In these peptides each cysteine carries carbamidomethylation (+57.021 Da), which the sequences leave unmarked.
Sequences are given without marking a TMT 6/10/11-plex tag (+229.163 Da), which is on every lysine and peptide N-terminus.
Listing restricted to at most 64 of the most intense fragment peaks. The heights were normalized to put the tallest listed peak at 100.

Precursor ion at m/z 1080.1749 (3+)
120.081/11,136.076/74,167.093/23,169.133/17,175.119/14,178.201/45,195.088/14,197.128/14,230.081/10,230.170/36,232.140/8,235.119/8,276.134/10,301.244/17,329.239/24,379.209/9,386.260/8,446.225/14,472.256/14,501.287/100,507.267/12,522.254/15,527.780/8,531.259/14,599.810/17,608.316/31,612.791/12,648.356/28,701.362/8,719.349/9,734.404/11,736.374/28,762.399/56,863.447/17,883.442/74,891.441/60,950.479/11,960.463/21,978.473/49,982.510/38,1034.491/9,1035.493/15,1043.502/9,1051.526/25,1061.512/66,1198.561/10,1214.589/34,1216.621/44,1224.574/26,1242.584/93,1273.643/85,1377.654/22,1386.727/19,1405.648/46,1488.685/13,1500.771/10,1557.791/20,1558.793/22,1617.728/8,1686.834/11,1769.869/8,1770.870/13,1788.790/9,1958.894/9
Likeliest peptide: VGDFNESTYYM[+15.9949]EGNLGHPVFQTQFGR [confident, 98%]
Chemical formula: C142[13C]4H209N36[15N]O45S | Matched intensity: 89% | Bonds covered: 23 of 25 | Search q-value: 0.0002
Assignments: 120.08 = Imm-F, 136.08 = Imm-Y, 167.09 = GH-CO internal, 169.13 = PV-CO internal, 175.12 = y1, 195.09 = GH internal, 197.13 = PV internal, 230.17 = cleaved tag, 232.14 = y2, 235.12 = HP internal, 276.13 = FQ internal, 301.24 = a1, 329.24 = b1, 379.21 = y3, 386.26 = b2, 472.26 = PVFQ internal, 501.29 = b3, 507.27 = y4, 599.81 = y10-H2O++, 608.32 = y5, 648.36 = b4, 701.36 = PVFQTQ internal, 719.35 = y6-NH3, 734.40 = a5, 736.37 = y6, 762.40 = b5, 863.45 = a6, 883.44 = y7, 891.44 = b6, 950.48 = a7, 960.46 = b7-H2O, 978.47 = b7, 982.51 = y8, 1061.51 = b8-H2O, 1214.59 = a9, 1216.62 = y10, 1224.57 = b9-H2O, 1242.58 = b9, 1273.64 = y11, 1377.65 = a10, 1386.73 = y12, 1405.65 = b10, 1488.69 = b11-CH4SO, 1500.77 = y13, 1557.79 = y14, 1558.79 = y14 13C, 1617.73 = b12-CH4SO, 1686.83 = y15, 1769.87 = y16-CH4SO, 1770.87 = y16-CH4SO 13C, 1788.79 = b14-CH4SO, 1958.89 = b16-CH4SO

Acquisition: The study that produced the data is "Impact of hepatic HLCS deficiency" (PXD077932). Organism of origin: Mus musculus. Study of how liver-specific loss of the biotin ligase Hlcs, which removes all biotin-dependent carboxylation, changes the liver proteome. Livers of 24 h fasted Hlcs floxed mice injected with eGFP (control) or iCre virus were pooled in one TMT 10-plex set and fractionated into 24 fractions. Proteins were cut into peptides with trypsin. Instrument: Orbitrap Fusion Lumos; fragmentation: HCD.